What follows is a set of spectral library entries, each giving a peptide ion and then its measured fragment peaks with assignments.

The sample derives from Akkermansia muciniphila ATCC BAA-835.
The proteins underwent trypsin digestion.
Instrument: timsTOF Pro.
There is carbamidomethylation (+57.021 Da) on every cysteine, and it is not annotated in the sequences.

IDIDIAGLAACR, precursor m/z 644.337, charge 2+
201.125 1 a2
229.119 8 b2
285.187 1
296.198 2
300.150 1
335.150 4 y2
340.151 2
342.202 16 b3
344.143 8 int. DID
344.154 2
358.169 2
404.173 1
406.185 14 y3
413.239 2 int. IDIA
415.181 3
416.729 2
429.232 3 a4
439.217 4 b4-H2O
442.267 1
457.227 45 b4
470.265 2
477.223 20 y4
483.243 2
485.226 2
524.304 1
525.292 2
528.267 18
542.315 13 a5
570.311 12 b5
585.286 6
590.282 2
590.305 13 y5
596.325 6
613.350 1 a6
627.408 2
635.336 2 p-H2O++
635.834 3 p-H2O++ M+1
641.346 8 b6
647.289 2
647.326 71 y6
649.342 3
654.379 1
662.348 1
698.367 6 b7
700.338 3
714.418 1
715.424 1
718.363 100 y7
719.339 2
756.424 1
783.470 2
785.513 3
811.448 2 b8
831.445 27 y8
849.456 1
929.524 2
946.472 22 y9
1059.554 3 y10
1060.559 4 y10 M+1
1174.582 4 y11
1182.541 1
1286.618 4
1287.588 4
1288.657 5
Chance of being right: 0.99

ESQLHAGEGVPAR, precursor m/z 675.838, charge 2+
326.180 3 y3-NH3
343.208 3 y3
345.139 2 b3
499.298 1 y5
553.268 1 b11++
567.804 1 y11++
575.766 1
595.290 1 b5
611.320 3 y12++
626.293 2
626.802 2
629.337 2
648.297 1
657.807 1
658.326 4
666.322 2 b6
666.827 7 p-H2O++
685.360 5 y7
756.396 6 y8
893.454 12 y9
1332.662 13
1350.673 100 p
1351.559 3
Chance of being right: 0.99

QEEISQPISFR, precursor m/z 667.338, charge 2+
197.129 2
240.093 4 b2-H2O
240.100 3
258.109 3 b2
285.126 2
294.145 2
362.193 3
369.146 5
370.125 14 b3-NH3
387.149 13 b3
406.204 2
409.217 12 y3
437.202 2
455.212 13
458.221 2 int. EISQ
465.199 3
483.207 19 b4-NH3
500.233 8 b4
542.234 2
551.247 2
552.221 6
554.247 2
561.758 2
570.236 7 b5-NH3
579.292 2
585.297 2
587.263 5 b5
602.328 3 y5-NH3
602.802 2
604.296 2
619.354 85 y5
623.314 4
623.793 2
635.776 2
641.297 2
644.797 4
649.328 2
649.821 2
659.805 7
669.276 2
669.386 4
679.291 6
681.268 3
697.304 8 b6-H2O
702.327 2
715.320 7 b6
720.410 2
730.381 2 y6-NH3
747.410 17 y6
774.396 2
784.393 2
817.416 2 y7-NH3
834.441 46 y7
878.938 2
900.445 2
930.512 2
947.522 10 y8
970.466 3
1076.572 13 y9
1314.600 6
1315.659 94
1332.664 37
1334.642 100
1335.577 11
Chance of being right: 0.99